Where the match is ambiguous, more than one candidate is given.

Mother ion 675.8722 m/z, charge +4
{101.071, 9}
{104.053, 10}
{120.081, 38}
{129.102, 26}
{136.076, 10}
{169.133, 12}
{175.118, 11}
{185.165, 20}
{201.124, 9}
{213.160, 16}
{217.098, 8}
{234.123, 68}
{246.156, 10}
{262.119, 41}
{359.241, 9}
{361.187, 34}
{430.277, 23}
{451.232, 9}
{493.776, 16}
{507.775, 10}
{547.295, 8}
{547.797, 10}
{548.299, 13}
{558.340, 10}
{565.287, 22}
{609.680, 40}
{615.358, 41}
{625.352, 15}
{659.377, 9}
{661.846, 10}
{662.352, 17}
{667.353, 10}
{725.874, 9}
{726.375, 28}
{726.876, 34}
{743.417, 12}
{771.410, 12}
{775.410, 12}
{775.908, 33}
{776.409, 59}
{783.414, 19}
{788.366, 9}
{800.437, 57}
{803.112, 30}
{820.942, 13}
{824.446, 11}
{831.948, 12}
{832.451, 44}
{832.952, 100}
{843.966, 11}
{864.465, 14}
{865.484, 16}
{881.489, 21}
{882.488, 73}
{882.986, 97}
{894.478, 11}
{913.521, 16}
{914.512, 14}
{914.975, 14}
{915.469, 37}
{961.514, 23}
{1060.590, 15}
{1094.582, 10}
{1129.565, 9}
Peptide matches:
  AGMERKDLLDINGKVFIGQGQAIAR - almost certain, 99%
Formula: C117H198N36O35S
Calculated monoisotopic mass: 2699.4541 Da
Mass error: +2.1 ppm
Explained intensity: 26%
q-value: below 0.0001
Protein: Malate dehydrogenase (mdh, B2UKY5)
Peak identities:
101.071,a2
104.053,imm(M)
120.081,imm(F)
175.118,y1
246.156,y2
359.241,y3
430.277,y4
451.232,b8++
507.775,b9++
558.340,y5
565.287,b10++
615.358,y6
743.417,y7
771.410,b14++
783.414,y8-NH3
788.366,b7
800.437,y8
820.942,b15++
843.966,y16++
894.478,b16++
913.521,y9
1060.590,y10
1129.565,b10

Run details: Organism(s): Akkermansia muciniphila ATCC BAA-835. Experimental condition: strain: MucT (ATCC BAA-835); material: cells; medium: basal medium; treatment: vehicle control; time: 21 h. Peptides were generated by digestion with trypsin. The fragmentation method was HCD, and the measurements were made on Orbitrap Exploris 480.